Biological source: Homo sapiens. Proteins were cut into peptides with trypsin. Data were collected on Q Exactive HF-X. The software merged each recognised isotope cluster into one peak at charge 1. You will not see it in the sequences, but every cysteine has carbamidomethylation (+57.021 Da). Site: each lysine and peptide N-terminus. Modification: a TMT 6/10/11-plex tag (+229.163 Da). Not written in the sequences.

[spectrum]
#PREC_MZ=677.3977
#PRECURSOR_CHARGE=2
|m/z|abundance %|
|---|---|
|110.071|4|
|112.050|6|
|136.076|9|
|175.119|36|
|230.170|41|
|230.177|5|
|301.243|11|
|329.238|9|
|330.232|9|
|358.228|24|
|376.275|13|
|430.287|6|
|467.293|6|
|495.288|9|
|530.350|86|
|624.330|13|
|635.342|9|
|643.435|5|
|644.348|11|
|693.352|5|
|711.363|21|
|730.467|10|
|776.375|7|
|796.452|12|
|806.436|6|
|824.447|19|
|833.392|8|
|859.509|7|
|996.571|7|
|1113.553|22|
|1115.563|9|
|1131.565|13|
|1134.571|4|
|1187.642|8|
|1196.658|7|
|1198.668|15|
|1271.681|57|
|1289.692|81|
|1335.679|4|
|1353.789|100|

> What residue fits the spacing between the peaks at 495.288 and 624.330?
Gap of 129.042 observed, consistent with residue mass 129.043 for glutamate (E).

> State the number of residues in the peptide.
Its length is 8 residues.

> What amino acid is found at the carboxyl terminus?
K, that is, lysine.

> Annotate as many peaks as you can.
y1 376.275; y3 530.350; y4 643.435; y5 730.467; y6 859.509; y7 996.571; b1 358.228; b2 495.288; b3 624.330; b4 711.363; b5 824.447; b4-H2O 693.352; b5-H2O 806.436; a1 330.232; a2 467.293; a5 796.452; precursor 1353.789; Imm-H 110.071; whole tag 230.170

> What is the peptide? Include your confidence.
QHESIPGK
Conf.: secure

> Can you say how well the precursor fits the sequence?
Calculated m/z 677.3982 implies an error of -0.7 ppm.